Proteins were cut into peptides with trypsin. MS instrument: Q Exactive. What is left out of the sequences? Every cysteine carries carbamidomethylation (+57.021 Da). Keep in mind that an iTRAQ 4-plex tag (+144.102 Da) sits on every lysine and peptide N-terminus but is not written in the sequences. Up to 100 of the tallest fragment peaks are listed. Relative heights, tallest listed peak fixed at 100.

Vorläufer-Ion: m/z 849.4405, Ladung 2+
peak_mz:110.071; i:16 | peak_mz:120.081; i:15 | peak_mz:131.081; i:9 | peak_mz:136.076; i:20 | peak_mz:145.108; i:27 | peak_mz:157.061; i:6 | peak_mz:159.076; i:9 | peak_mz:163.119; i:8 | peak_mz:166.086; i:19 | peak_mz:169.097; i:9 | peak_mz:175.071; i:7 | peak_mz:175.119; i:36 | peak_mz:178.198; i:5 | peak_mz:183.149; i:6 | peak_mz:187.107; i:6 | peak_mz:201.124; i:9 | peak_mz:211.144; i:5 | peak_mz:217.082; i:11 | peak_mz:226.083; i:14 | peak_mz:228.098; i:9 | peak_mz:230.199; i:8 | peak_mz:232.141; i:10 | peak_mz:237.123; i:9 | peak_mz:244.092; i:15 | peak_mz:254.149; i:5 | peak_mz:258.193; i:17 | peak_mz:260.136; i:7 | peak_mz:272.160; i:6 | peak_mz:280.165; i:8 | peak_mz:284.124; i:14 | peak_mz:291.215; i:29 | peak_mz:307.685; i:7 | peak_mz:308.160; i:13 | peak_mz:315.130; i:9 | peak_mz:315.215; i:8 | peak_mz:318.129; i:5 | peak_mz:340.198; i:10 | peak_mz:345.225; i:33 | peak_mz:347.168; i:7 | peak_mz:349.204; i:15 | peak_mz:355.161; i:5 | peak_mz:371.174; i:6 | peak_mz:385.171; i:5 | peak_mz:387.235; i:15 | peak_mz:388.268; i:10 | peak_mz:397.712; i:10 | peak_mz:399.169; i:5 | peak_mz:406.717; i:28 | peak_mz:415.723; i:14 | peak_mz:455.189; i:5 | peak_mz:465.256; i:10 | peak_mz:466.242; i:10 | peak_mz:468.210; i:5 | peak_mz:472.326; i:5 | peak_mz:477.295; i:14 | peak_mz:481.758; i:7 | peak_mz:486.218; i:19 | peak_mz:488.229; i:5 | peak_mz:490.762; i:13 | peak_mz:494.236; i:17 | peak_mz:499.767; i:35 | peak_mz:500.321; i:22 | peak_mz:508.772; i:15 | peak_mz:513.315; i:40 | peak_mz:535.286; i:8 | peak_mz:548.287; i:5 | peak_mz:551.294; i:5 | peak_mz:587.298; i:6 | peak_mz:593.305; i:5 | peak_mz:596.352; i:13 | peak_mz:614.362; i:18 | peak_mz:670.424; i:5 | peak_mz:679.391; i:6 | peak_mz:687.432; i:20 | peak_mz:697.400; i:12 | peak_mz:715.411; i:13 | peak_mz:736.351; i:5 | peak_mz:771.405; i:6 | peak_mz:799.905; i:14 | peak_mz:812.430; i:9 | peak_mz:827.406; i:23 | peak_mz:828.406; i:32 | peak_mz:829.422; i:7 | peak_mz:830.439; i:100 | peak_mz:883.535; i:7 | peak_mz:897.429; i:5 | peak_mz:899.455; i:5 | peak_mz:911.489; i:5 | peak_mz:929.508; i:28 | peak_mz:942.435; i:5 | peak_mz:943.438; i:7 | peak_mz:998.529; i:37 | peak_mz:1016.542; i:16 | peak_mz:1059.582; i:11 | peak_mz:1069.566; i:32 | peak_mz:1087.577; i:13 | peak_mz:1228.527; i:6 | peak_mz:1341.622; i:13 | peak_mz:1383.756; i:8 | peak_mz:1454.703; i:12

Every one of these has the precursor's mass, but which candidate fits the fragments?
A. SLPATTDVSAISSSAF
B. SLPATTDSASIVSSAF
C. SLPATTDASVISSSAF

A; SLPATTDVSAISSSAF. Matched b and y ion counts: 11 for A, 8 for B and 9 for C.

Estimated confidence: almost certain, 99%
Peaks accounted for:
m/z 166.09: y1
m/z 237.12: y2
m/z 232.14: b1
m/z 345.23: b2
m/z 513.32: b4
m/z 614.36: b5
m/z 715.41: b6
m/z 830.44: b7
m/z 929.51: b8
m/z 1016.54: b9
m/z 1087.58: b10
m/z 596.35: b5-H2O
m/z 697.40: b6-H2O
m/z 812.43: b7-H2O
m/z 911.49: b8-H2O
m/z 998.53: b9-H2O
m/z 1069.57: b10-H2O
m/z 1059.58: a10
m/z 254.15: internal-SAI-H2O
m/z 272.16: internal-SAI
m/z 318.13: internal-TTD
m/z 486.22: internal-PATTD
m/z 120.08: Imm-F
m/z 145.11: whole tag